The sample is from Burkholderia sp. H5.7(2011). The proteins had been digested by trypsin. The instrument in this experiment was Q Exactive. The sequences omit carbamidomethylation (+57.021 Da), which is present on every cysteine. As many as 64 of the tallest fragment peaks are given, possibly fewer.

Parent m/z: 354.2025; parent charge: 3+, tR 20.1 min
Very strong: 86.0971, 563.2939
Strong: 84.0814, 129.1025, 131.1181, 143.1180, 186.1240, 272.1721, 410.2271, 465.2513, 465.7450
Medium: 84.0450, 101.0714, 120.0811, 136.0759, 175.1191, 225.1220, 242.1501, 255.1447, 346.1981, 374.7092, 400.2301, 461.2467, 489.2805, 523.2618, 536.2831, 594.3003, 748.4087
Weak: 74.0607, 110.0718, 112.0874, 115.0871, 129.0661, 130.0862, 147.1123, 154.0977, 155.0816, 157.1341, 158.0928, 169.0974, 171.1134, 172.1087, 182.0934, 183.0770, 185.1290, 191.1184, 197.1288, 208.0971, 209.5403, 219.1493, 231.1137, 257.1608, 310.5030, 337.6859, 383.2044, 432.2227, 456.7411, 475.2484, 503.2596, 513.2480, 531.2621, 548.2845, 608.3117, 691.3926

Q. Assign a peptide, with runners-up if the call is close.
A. LQAGKYQPR (0.99)

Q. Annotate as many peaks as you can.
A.
86.0971,immonium L/I
563.2939,y4
465.7450,y8-NH3++
272.1721,y2
186.1240,internal GK
84.0814,immonium K-NH3
410.2271,y7++
175.1191,y1
400.2301,y3
374.7092,y6++
748.4087,y6
136.0759,immonium Y
255.1447,y2-NH3
346.1981,y5++
101.0714,immonium Q
84.0450,immonium Q-NH3
242.1501,b2
225.1220,b2-NH3
691.3926,y5
158.0928,y1-NH3
129.0661,internal AG
383.2044,y3-NH3
337.6859,y5-NH3++
257.1608,internal AGK
112.0874,immonium R-NH3

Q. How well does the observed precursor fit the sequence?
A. The calculated m/z comes out at 354.2015, for an error of +3.0 ppm.

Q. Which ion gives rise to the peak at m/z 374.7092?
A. Peak at m/z 374.7092, assigned y6++: the last 6 residues (GKYQPR), charge 2+.

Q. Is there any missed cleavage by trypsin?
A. 1; cleavage was missed after K5.

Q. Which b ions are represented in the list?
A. b2.